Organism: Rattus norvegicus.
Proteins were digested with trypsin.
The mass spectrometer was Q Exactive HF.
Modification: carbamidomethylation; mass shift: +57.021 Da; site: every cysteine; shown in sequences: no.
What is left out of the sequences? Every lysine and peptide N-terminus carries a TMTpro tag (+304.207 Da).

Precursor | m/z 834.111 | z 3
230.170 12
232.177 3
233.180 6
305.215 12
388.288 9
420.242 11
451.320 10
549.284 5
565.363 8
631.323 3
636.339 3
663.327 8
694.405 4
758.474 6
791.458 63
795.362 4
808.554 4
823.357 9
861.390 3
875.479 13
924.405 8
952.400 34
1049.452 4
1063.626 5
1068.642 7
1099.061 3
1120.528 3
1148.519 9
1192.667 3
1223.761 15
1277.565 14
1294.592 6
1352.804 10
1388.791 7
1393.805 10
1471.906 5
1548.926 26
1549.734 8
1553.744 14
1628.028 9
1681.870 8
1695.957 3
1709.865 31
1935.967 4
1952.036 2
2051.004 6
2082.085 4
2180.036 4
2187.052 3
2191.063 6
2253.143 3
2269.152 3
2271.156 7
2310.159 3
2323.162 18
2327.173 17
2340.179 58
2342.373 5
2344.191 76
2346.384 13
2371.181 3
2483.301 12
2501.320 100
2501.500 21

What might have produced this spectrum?
DENCEPVEKPENK
P(correct): 99%

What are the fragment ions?
451.320 is y1 +K, 565.363 is y2 +N, 694.405 is y3 +E, 791.458 is y4 +P, 1223.761 is y5 +K, 1352.804 is y6 +E, 1548.926 is y8 +PV, 1952.036 is y11 +NCE, 420.242 is b1 +D, 549.284 is b2 +E, 663.327 is b3 +N, 823.357 is b4 +C, 952.400 is b5 +E, 1049.452 is b6 +P, 1148.519 is b7 +V, 1277.565 is b8 +E, 1709.865 is b9 +K, 1935.967 is b11 +PE, 795.362 is a4, 924.405 is a5, 1120.528 is a7, 1681.870 is a9, 758.474 is internal PVEK, 305.215 is intact tag

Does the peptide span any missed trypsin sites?
No.